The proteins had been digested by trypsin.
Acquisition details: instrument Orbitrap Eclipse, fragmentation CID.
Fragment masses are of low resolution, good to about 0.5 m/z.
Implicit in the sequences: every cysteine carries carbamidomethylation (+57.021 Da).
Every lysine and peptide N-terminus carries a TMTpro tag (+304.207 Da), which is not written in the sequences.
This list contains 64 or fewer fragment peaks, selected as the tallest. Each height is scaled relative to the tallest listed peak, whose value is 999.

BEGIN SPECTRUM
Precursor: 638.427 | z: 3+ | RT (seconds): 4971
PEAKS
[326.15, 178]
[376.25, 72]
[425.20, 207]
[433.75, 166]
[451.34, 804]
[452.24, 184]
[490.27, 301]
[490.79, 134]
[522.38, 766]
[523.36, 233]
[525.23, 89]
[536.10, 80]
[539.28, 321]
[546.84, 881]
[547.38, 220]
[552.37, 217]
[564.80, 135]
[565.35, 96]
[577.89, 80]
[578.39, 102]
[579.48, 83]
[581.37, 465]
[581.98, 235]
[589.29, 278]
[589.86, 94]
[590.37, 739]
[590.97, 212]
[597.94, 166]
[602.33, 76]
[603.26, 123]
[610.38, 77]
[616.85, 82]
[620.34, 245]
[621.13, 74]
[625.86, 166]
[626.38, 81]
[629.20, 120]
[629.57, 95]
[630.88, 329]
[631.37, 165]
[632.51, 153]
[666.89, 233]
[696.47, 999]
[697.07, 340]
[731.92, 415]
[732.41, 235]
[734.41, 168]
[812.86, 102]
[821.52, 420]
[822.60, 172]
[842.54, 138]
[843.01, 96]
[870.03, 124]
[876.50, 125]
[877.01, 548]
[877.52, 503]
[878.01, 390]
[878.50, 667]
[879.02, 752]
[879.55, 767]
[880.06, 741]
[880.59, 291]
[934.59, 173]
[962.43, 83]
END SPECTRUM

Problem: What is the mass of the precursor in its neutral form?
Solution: 1912.259 Da [(m/z − 1.00728) × 3].

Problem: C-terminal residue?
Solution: Residue: lysine (K).

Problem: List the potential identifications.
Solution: KELLSVLAK
Match probability: 99%

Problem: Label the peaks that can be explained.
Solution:
451.34: y1
522.38: y2
734.41: y4
821.52: y5
934.59: y6
589.29: y8^2
433.75: b2^2
490.27: b3^2
546.84: b4^2
590.37: b5^2
696.47: b7^2
731.92: b8^2
452.24: y1 13C
523.36: y2 13C
822.60: y5 13C